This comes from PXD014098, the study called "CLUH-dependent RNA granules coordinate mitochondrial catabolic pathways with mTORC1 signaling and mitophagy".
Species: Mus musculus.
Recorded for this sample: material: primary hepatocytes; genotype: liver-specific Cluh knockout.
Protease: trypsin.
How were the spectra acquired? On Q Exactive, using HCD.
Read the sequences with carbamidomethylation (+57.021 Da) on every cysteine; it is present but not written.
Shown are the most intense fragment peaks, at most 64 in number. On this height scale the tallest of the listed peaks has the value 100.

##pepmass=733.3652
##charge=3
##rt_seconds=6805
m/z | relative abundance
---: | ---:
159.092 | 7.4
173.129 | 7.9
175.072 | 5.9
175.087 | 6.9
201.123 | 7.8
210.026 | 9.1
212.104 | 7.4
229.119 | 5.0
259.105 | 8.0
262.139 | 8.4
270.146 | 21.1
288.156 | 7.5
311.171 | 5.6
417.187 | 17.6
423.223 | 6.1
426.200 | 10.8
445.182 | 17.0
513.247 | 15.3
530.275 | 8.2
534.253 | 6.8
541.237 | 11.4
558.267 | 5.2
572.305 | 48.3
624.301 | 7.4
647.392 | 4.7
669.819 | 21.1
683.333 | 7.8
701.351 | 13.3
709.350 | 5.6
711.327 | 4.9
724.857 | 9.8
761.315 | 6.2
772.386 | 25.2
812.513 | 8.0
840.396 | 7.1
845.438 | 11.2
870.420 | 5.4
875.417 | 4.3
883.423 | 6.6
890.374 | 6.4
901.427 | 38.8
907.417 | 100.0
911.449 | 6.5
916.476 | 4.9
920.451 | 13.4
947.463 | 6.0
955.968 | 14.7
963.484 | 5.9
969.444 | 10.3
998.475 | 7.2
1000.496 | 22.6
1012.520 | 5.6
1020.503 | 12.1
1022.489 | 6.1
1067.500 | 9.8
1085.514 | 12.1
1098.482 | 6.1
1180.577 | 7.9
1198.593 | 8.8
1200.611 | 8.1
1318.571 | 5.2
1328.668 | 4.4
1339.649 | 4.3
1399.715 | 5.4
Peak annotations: SL-CO internal (173.129), b2 (175.072), SL internal (201.123), PN internal (212.104), VE internal (229.119), y2 (262.139), b3-H2O (270.146), b3 (288.156), PNV internal (311.171), PNVD internal (426.200), b11-H2O++ (534.253), y5 (572.305), y6-H2O (683.333), y6 (701.351), y7 (772.386), b9 (870.420), y8-H2O (883.423), y8 (901.427), y17-H2O++ (911.449), y17++ (920.451), y18-NH3++ (947.463), y18++ (955.968), b10 (998.475), y9 (1000.496), y19++ (1012.520), b11-H2O (1067.500), b11 (1085.514), b12-H2O (1180.577), b12 (1198.593), y11 (1200.611), y12 (1328.668), y13 (1399.715)
Sequences that fit:
#1 SSLATMAHAQSLVEAQ[+0.9840]PNVDK, 0.99
Chemical formula: C92H152N26O34S; Calculated monoisotopic mass: 2197.0685 Da; Precursor error: +2.4 ppm; Explained intensity: 51%; Bonds covered: 13 of 20; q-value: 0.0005; Protein: 2-oxoglutarate dehydrogenase complex component E1 (Ogdh, Q60597); Protein positions: 102-122; Residues the ladder does not order: T5-H8, P17-V19, D20-K21